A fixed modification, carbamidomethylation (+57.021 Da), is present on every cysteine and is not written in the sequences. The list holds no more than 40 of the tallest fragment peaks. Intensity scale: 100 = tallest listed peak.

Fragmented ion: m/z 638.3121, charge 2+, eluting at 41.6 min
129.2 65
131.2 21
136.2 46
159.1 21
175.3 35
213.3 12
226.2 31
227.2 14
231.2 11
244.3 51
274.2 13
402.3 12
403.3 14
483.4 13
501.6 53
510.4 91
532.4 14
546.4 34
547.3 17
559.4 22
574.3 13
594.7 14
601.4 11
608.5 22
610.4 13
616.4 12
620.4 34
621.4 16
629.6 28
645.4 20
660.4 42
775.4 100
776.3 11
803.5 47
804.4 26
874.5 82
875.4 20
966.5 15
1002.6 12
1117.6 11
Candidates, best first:
1) SADKVDQEVER (99%)
Modified residues: none | Elemental formula: C51H86N16O22 | Cleavages seen: 8 of 10 | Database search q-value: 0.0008 | Termini: one end was not made by the enzyme | Order not fixed by the main ion series: S1-A2, V9-E10
Annotation: 131.2 -> a2 | 159.1 -> b2 | 175.3 -> y1 | 274.2 -> b3 | 402.3 -> b4 | 403.3 -> y3 | 483.4 -> b5-H2O | 532.4 -> y4 | 559.4 -> y9++ | 616.4 -> b6 | 629.6 -> p-H2O++ | 660.4 -> y5 | 775.4 -> y6 | 776.3 -> y6 isotope | 874.5 -> y7 | 875.4 -> y7 isotope | 1002.6 -> y8 | 1117.6 -> y9

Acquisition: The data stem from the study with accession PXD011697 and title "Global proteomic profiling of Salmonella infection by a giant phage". Organism(s): Salmonella phage SPN3US. The sample: material: cells; medium: M9CA medium with glucose. Peptides were produced with trypsin as the protease. The mass spectrometer was Orbitrap Fusion Lumos. The fragment scans are low resolution (about ±0.5 m/z).